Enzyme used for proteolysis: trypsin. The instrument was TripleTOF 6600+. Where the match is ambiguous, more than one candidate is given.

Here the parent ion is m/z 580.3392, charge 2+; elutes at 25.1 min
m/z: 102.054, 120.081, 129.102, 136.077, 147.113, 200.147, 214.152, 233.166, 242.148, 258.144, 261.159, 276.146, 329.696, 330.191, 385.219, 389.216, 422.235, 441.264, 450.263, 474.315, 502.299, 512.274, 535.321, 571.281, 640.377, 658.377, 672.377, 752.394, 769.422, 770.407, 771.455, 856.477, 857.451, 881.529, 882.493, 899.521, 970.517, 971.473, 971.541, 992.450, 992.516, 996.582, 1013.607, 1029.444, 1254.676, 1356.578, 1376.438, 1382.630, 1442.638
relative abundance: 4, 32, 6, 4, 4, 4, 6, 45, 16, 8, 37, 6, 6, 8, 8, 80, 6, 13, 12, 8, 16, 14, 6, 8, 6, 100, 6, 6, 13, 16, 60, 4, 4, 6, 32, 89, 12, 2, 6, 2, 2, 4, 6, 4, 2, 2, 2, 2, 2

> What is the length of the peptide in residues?
Its length is 10 residues.

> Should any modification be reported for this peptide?
No, none.

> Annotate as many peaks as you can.
y1 +K = 147.113, y6 = 658.377, y6^2 = 329.696, y8 +QL = 899.521, y8^2 = 450.263, b2 +FL = 261.159, b3 +Q = 389.216, b4 +L = 502.299, b7 +PAT = 771.455, y1-H2O = 129.102, y2-H2O = 258.144, y6-H2O = 640.377, y8-NH3 = 882.493, y8-H2O^2 = 441.264, a2 = 233.166, int LQ = 242.148, int PATLE = 512.274, immonium E = 102.054, immonium F = 120.081

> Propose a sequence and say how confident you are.
FLQLPATLEK, probability 98%